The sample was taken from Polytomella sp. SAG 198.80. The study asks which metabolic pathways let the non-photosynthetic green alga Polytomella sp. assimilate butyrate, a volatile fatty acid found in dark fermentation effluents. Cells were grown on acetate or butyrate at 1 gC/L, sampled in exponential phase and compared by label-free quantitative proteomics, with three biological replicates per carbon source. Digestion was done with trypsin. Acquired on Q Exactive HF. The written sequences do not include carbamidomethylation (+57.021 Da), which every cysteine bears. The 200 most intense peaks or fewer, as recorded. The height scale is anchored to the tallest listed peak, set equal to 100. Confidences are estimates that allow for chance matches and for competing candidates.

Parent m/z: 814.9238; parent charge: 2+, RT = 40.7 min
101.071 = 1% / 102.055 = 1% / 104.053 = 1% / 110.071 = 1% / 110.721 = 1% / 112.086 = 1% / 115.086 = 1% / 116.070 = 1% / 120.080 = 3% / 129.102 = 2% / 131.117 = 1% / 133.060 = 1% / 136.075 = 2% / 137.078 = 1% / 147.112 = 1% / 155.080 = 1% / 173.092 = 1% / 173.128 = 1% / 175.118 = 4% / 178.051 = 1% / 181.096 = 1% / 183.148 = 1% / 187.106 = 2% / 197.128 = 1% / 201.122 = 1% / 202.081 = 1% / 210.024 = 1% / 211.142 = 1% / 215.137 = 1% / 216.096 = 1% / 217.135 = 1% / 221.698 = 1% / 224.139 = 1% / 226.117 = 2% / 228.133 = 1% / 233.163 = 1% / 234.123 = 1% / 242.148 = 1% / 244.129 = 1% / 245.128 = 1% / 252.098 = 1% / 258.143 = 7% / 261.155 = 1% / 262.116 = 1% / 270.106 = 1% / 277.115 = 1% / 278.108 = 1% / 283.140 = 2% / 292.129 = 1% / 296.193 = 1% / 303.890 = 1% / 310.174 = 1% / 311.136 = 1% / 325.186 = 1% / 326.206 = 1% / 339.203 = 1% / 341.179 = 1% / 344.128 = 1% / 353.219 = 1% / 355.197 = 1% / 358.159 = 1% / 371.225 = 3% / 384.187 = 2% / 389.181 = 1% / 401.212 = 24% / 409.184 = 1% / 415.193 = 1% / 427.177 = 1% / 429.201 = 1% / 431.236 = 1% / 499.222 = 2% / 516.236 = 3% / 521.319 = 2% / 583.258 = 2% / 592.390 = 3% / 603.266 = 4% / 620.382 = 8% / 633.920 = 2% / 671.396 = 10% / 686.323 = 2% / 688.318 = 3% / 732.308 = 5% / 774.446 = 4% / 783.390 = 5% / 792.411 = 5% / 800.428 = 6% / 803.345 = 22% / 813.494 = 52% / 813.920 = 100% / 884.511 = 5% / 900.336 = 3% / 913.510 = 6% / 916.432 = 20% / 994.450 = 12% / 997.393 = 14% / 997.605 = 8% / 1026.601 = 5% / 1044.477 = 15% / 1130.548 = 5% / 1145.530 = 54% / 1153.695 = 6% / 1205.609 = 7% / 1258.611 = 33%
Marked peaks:
| m/z | ion |
|---|---|
| 175.118 | y1 |
| 401.212 | y3 |
| 516.236 | y4 |
| 603.266 | y5 |
| 732.308 | y6 |
| 803.345 | y7 |
| 916.432 | y8 |
| 1044.477 | y9 |
| 1145.530 | y10 |
| 1258.611 | y11 |
| 187.106 | b2 |
| 258.143 | b3 |
| 371.225 | b4 |
| 384.187 | y3-NH3 |
| 353.219 | b4-H2O |
| 197.128 | int(LT-H2O) |
| 215.137 | int(LT) |
| 242.148 | int(QL) |
| 101.071 | immonium Q |
| 102.055 | immonium E |
| 112.086 | immonium R-NH3 |
Proposed sequence: SVALLTQLAESDPER
Posterior probability: 0.99
Modified residues: none
Calculated mass: 1627.8417 Da
Precursor mass error: -5.3 ppm
Explained intensity: 39%
Cleavages seen: 12 of 14
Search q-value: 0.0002
Source protein: Nrap protein domain-containing protein (PPAR00522_LOCUS18406, A0A7S0YT24)
Position in protein: 266-280
Observed mass: 1627.833 Da